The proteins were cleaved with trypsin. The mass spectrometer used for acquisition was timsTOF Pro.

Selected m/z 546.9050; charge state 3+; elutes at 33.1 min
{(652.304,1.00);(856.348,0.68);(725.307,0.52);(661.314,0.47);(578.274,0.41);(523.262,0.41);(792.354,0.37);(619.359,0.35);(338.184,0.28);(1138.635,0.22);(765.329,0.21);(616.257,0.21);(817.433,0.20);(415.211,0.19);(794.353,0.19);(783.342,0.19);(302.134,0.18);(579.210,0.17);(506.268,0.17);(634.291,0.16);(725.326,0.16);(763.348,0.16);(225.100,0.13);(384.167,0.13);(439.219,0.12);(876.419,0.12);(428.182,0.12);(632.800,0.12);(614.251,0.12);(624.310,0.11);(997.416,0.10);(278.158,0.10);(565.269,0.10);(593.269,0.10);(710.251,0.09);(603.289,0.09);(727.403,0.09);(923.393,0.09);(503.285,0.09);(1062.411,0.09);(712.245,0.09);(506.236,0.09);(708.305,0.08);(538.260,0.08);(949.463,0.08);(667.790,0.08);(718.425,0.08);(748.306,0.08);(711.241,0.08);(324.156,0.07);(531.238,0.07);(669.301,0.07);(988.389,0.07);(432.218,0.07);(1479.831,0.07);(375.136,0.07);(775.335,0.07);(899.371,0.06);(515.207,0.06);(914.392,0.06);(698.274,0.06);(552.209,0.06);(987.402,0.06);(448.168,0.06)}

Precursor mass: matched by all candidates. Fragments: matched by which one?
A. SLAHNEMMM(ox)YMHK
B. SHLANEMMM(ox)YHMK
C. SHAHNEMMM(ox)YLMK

Chosen: B (SHLANEMMM(ox)YHMK). Matched b and y fragment ions: 9 for A, 12 for B and 2 for C.

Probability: 98%
Peak assignments: 225.100: b2; 278.158: y2; 338.184: b3; 375.136: internal-NEM; 415.211: y3; 506.236: b5-17; 523.262: b5; 578.274: y4; 624.310: a6; 634.291: b6-18; 652.304: b6; 661.314: y5-64; 725.307: y5; 765.329: b7-18; 783.342: b7; 792.354: y6-64; 856.348: y6; 914.392: b8; 923.393: y7-64; 987.402: y7; 997.416: b9-64